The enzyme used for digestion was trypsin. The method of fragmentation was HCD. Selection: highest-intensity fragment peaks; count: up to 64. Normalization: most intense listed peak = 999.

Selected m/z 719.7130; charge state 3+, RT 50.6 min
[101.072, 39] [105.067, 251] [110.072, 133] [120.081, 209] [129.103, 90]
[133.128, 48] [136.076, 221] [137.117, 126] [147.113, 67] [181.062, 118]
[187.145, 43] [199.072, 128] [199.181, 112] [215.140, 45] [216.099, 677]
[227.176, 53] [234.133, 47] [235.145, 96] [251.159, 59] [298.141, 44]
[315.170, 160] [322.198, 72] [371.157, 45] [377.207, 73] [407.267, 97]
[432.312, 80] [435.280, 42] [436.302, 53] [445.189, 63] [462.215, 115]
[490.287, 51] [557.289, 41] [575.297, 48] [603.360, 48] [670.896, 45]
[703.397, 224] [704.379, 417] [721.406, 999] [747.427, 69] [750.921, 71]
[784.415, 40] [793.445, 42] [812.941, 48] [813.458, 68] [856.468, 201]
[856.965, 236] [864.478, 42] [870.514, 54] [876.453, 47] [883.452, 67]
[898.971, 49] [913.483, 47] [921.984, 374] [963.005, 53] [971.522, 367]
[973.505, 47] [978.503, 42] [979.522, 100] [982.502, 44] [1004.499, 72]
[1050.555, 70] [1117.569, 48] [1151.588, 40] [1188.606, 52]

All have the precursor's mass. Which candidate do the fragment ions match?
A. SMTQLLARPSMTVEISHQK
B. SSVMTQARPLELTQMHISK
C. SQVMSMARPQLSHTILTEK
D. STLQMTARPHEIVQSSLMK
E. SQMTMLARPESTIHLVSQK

SQVMSMARPQLSHTILTEK, candidate C.

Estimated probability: 0.99
Labelled peaks: {"immonium Q": 101.07, "immonium H": 110.07, "y1-H2O+": 129.10, "y1+": 147.11, "b2-NH3+": 199.07, "b2+": 216.10, "b3-NH3+": 298.14, "b3+": 315.17, "y3+": 377.21, "y4+": 490.29, "y12-NH3++": 703.40, "y13++": 747.43, "y14++": 812.94, "y15++": 856.47, "y15++ 13C": 856.97, "y16-NH3++": 913.48, "y16++": 921.98, "y17-NH3++": 963.01, "y17++": 971.52}